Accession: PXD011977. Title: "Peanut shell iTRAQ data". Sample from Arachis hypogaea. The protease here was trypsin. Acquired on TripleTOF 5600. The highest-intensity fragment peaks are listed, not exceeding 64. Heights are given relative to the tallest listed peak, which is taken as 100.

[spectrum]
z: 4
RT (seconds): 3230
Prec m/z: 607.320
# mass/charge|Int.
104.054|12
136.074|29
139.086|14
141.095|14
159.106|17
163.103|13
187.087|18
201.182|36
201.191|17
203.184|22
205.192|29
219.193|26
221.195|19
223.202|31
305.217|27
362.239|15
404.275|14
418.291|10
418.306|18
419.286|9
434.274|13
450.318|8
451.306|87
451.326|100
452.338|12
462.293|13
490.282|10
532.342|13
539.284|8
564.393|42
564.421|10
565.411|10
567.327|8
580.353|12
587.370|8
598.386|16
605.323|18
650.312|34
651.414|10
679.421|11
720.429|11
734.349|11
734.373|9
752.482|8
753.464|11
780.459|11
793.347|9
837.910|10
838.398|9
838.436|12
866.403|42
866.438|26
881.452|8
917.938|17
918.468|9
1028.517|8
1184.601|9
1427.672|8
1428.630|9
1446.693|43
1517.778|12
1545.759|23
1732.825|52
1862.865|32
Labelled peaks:
- 451.33: y1 +K[iTRAQ8plex]
- 564.39: y2 +L
- 362.24: b1 +[iTRAQ8plex]-G
- 605.32: b3 +QD
- 734.37: b4 +E
- 1028.52: b6 +FF
- 1184.60: b7 +R
- 650.31: b8²⁺ +D
- 1446.69: b9 +F
- 1545.76: b10 +V
- 837.91: b11²⁺ +E
- 866.40: b12²⁺ +G
- 1862.87: b13 +M
- 838.44: y11-NH3²⁺
- 462.29: a2
- 1517.78: a10
- 104.05: M immonium
Peptide: [iTRAQ8plex]-GQDEFFRDFVEGMLK[iTRAQ8plex]
Confidence: secure
Formula: C96[13C]14H168N26[15N]2O31S; Backbone bonds with an ion: 12 of 14; Observed mass: 2425.251 Da; Order not fixed by the main ion series: Q2-D3